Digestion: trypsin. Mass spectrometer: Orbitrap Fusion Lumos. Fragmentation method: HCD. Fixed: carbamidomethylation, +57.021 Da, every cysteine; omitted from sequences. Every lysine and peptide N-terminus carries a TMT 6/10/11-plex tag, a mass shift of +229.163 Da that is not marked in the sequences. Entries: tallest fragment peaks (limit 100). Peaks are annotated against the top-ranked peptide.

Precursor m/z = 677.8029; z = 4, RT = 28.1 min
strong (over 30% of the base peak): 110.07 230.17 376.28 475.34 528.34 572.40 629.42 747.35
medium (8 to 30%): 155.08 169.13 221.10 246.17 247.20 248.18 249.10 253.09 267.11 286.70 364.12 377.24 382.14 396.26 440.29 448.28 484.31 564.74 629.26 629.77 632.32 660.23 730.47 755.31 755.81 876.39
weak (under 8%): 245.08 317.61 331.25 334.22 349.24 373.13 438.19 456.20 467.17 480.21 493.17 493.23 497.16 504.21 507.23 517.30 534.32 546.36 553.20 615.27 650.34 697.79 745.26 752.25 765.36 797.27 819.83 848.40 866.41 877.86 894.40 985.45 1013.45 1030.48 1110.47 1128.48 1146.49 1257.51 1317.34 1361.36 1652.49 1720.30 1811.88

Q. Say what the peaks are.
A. 376.28 is y1 | 475.34 is y2 | 572.40 is y3 | 286.70 is y3++ | 629.42 is y4 | 730.47 is y5 | 377.24 is b1 | 448.28 is b2 | 517.30 is b3-H3PO4 | 632.32 is b4-H3PO4 | 747.35 is b5-H3PO4 | 876.39 is b6-H3PO4 | 1013.45 is b7-H3PO4 | 507.23 is b7-H3PO4++ | 1128.48 is b8-H3PO4 | 564.74 is b8-H3PO4++ | 1257.51 is b9-H3PO4 | 629.26 is b9-H3PO4++ | 697.79 is b10-H3PO4++ | 755.31 is b11-H3PO4++ | 819.83 is b12-H3PO4++ | 349.24 is a1 | 155.08 is int. GP | 245.08 is int. DE | 249.10 is int. EH-H2O | 253.09 is int. HD | 267.11 is int. EH | 364.12 is int. DEH-H2O | 382.14 is int. DEH | 497.16 is int. DDEH | 110.07 is imm. H | 230.17 is tag ion | 629.77 is b9-H3PO4++ 13C | 755.81 is b11-H3PO4++ 13C

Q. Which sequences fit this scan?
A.
- FAS[Phospho]DDEHDEHDENGATGPVK (high, 99%)

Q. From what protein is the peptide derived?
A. Lupus La protein (SSB, P05455), residues 364 to 383.

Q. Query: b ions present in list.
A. b1 and b2.